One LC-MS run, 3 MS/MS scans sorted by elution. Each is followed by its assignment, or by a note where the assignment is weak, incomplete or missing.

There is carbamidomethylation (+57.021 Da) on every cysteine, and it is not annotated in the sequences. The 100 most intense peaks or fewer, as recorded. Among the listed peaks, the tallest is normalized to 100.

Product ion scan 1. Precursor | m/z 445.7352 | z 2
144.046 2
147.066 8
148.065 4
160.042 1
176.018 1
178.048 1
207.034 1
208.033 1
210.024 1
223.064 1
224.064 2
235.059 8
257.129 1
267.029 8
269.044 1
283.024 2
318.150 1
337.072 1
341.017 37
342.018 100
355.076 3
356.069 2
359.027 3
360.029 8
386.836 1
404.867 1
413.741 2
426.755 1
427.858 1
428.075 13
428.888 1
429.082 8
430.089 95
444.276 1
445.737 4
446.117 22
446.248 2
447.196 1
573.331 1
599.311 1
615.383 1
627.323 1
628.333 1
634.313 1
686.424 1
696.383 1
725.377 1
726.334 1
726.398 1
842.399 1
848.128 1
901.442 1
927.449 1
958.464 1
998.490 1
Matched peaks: no assignments
Best hit: no peptide assigned

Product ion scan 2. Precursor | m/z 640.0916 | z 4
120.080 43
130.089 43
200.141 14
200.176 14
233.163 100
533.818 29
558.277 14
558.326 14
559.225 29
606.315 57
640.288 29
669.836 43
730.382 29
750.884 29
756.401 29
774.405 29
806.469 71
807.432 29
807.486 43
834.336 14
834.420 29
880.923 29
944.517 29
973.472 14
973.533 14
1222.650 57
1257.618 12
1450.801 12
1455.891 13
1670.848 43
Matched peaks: {"1222.650": "y(11)+", "750.884": "y(13)++ +YD", "807.432": "y(14)++ +I", "1670.848": "y(15)+ +G", "774.405": "b(7)+", "944.517": "b(9)+ +IG", "130.089": "y(1)-NH3+", "756.401": "b(7)-H2O+", "200.141": "a(2)+", "120.080": "imm. F"}
Best hit: NLTFQGLIGIYDPPRTETAHSVK 0.60

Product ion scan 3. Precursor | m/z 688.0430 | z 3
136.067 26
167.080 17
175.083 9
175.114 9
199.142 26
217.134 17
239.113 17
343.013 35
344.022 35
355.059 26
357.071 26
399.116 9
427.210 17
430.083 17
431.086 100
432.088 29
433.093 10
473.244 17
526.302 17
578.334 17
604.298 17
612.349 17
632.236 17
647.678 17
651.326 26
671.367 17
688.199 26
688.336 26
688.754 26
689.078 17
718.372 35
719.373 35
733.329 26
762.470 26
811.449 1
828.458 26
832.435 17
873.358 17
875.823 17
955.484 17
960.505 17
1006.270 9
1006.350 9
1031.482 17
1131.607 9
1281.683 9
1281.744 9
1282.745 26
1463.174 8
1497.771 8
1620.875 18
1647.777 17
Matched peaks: no assignments
Best hit: none found

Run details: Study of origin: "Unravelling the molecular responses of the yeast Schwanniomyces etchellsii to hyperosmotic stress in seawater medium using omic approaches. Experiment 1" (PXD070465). Sample details: organism: Schwanniomyces etchellsii; strain: CECT 11406; material: yeast cells. Digestion was done with trypsin. Instrument | TripleTOF 6600+.